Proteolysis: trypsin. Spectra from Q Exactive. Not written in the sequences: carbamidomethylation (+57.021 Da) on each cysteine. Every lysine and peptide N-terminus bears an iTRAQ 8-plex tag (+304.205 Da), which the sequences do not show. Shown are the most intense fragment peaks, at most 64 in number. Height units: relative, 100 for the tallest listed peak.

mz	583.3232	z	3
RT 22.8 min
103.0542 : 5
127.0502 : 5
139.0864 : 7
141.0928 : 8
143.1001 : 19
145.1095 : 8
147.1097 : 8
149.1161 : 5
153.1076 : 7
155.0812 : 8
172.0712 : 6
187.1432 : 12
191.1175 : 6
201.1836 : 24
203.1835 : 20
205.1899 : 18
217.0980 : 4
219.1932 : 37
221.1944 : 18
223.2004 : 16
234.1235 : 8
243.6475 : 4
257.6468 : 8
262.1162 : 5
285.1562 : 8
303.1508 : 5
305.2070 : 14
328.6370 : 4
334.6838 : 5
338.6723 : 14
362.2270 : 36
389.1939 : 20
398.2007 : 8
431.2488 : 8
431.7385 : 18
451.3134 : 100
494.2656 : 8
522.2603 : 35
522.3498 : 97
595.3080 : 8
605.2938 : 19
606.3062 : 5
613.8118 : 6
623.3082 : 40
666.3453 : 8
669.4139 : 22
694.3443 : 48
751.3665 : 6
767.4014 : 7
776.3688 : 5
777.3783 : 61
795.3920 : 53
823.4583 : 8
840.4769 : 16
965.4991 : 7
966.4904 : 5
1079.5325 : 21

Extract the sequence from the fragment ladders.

The precursor's neutral mass is 1746.948 Da, given m/z 583.3232 and charge 3+.

From a start of water plus a proton (19.018), the y ions read from the C-terminal end:
y1 451.3134: +432.2956 = K(+304.21)
y2 522.3498: +71.0364 = A
y3 669.4139: +147.0641 = F
y5 840.4769: +171.0630 = a gap (could be G + N, in either order)
MH+ - last y ion: 907.48 = a gap that this step does not resolve

b series (read from the N-terminus; start 1.007, a proton):
b1 362.2270: +361.2197 = G with the terminal +304.21
b2 522.2603: +160.0333 = C(+57.02)
b3 623.3082: +101.0479 = T
b4 694.3443: +71.0361 = A
b5 795.3920: +101.0477 = T
b7 965.4991: +170.1071 = a gap (could be A + V, or G + L/I, in either order)
b8 1079.5325: +114.0334 = N
Last b ion to whole peptide (MH+, less water): 650.41 = a gap that this step does not resolve

Across the two ladders, b 795.3920 to the complement of y 840.4769: 113.09 = L/I
Across the two ladders, b 965.4991 to the complement of y 840.4769: 57.01 = G

The match is GCTATLGNFAK (calculated mass 1746.955 Da). The steps do not tell L from I, so the letters chosen there are not shown by the ladders.

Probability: 99%
Interpreted peaks:
ion	m/z
internal GN	172.0712
internal NF-CO	234.1235
internal NF	262.1162
cleaved tag	305.2070
b1	362.2270
y1	451.3134
a2	494.2656
b2	522.2603
y2	522.3498
a3	595.3080
b3-H2O	605.2938
b3	623.3082
a4	666.3453
y3	669.4139
b4	694.3443
b5-H2O	777.3783
b5	795.3920
y5-NH3	823.4583
y5	840.4769
b7	965.4991
b8	1079.5325